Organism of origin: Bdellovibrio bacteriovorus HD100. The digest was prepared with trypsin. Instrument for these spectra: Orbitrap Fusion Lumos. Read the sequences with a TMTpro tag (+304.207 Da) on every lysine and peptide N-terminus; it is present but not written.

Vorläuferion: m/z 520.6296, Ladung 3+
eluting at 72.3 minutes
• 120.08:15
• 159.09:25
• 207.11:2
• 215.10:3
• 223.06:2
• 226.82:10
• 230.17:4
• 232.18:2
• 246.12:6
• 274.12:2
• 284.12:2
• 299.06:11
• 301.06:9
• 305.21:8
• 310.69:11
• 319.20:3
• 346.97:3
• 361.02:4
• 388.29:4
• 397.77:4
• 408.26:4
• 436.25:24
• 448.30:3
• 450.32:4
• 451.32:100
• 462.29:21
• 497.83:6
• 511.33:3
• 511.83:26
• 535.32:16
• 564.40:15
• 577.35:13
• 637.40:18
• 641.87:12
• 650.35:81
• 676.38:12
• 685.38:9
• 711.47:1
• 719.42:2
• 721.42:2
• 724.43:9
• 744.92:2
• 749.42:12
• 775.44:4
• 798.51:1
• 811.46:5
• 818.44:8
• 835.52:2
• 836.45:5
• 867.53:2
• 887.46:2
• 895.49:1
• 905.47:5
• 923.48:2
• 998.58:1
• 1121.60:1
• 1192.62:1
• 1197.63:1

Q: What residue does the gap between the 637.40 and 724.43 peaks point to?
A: Subtraction gives 87.03, which matches the residue mass of serine (S) (87.03).

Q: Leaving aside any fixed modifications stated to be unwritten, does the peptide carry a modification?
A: No, none to report.

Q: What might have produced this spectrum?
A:
* MVDVSSWK, probability 99%

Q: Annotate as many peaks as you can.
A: {"451.32": "y1", "650.35": "b3", "159.09": "Imm-W", "436.25": "b1", "637.40": "y2", "535.32": "b2", "749.42": "b4", "310.69": "y2-NH3^2", "724.43": "y3", "818.44": "b5-H2O", "305.21": "tag ion", "246.12": "int(SW-CO)", "905.47": "b6-H2O", "811.46": "y4", "836.45": "b5", "408.26": "a1", "319.20": "y2^2", "215.10": "int(VD)", "721.42": "a4", "274.12": "int(SW)", "923.48": "b6", "895.49": "a6"}

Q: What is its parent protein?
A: Oligoribonuclease (Bd1346, Q6MNB4), residues 127 to 134.